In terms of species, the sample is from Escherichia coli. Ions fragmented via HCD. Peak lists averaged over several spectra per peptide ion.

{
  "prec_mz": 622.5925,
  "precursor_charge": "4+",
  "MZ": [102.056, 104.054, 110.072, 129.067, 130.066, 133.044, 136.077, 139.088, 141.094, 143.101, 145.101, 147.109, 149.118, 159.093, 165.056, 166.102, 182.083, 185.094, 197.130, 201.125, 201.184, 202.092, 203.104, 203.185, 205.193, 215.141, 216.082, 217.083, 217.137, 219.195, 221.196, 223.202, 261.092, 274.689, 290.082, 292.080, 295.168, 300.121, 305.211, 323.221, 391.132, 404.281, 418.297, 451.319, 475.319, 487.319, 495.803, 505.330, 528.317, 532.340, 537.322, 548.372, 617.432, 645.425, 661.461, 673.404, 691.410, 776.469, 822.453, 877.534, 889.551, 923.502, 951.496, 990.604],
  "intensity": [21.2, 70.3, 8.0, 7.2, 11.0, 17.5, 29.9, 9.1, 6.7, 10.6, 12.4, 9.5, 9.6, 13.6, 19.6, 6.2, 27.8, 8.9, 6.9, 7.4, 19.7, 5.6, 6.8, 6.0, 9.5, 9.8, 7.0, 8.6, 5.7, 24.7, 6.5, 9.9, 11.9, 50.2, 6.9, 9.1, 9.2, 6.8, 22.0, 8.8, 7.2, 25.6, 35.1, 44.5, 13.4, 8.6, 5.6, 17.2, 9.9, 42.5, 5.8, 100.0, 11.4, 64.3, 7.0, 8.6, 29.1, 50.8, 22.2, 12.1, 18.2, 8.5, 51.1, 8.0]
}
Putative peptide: (+304.21)-VAGLMITTEC(+57.02)MVTDLPK(+304.21) (very high, 99%)
Mods: an iTRAQ 8-plex tag on the N-terminus, carbamidomethylation on C10 and an iTRAQ 8-plex tag on K17; Theoretical neutral mass: 2486.3408 Da; Protein's organism: Escherichia coli; Residues the ladder does not order: T8-V12, T13-D14
Identified fragments:
102.056	imm. E
104.054	imm. M
129.067	internal AG
133.044	imm. C(cam)
185.094	internal TT-H2O
197.130	internal IT-H2O
201.125	internal VT
203.104	internal TT
215.141	internal IT
217.083	internal TD
274.689	y2 2+
290.082	internal EC(+57.02)
292.080	internal C(+57.02)M
305.211	whole tag
391.132	internal TEC(+57.02)
404.281	b1
451.319	y1
475.319	b2
532.340	b3
548.372	y2
617.432	a4
645.425	b4
661.461	y3
776.469	b5
877.534	y5
889.551	b6
990.604	b7